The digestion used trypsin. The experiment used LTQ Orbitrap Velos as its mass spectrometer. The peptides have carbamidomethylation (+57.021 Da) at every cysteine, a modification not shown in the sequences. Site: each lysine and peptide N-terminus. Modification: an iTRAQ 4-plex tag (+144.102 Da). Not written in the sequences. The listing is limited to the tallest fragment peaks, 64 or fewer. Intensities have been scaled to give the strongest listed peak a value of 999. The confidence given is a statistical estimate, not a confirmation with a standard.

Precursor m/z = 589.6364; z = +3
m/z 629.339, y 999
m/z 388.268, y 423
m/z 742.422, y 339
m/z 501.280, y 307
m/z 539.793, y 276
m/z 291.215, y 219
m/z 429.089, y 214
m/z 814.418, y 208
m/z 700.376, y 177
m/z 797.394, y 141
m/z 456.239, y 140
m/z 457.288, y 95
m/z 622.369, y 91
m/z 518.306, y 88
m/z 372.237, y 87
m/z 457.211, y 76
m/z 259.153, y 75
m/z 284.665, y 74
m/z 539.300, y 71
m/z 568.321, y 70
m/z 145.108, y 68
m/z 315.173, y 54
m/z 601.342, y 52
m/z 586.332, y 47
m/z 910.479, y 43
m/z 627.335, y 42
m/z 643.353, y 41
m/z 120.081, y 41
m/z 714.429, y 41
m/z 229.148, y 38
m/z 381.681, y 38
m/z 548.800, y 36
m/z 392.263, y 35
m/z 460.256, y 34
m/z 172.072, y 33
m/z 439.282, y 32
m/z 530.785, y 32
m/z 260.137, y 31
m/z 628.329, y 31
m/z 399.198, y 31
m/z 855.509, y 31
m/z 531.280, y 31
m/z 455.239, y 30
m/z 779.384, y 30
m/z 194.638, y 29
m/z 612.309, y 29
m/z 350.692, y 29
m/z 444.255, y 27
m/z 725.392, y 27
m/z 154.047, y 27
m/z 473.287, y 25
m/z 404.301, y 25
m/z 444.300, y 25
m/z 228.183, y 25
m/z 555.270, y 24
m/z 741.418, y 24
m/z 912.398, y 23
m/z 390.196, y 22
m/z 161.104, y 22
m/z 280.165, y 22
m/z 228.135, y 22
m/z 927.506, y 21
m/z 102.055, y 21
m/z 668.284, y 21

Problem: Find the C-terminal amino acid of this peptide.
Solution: Lysine (K)

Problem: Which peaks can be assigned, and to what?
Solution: 102.06 is imm(E); 145.11 is whole tag; 172.07 is int(NG); 194.64 is y2^2; 228.14 is int(LN); 229.15 is y3-98^2; 259.15 is b1; 291.22 is y1; 350.69 is y6-98^2; 372.24 is b2; 388.27 is y2; 457.29 is y3-98; 473.29 is a3; 501.28 is b3; 555.27 is y3; 586.33 is y4-98; 601.34 is a4; 612.31 is b4-17; 629.34 is b4; 643.35 is y5-98; 700.38 is y6-98; 714.43 is a5; 725.39 is b5-17; 742.42 is b5; 814.42 is y7-98; 855.51 is b6; 912.40 is y7; 927.51 is y8-98

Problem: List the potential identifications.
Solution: NLEQILNGGES[Phospho]PK
Reliability: 0.99

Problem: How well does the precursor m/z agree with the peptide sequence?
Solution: The computed m/z is 589.6358; the error is therefore +1.0 ppm.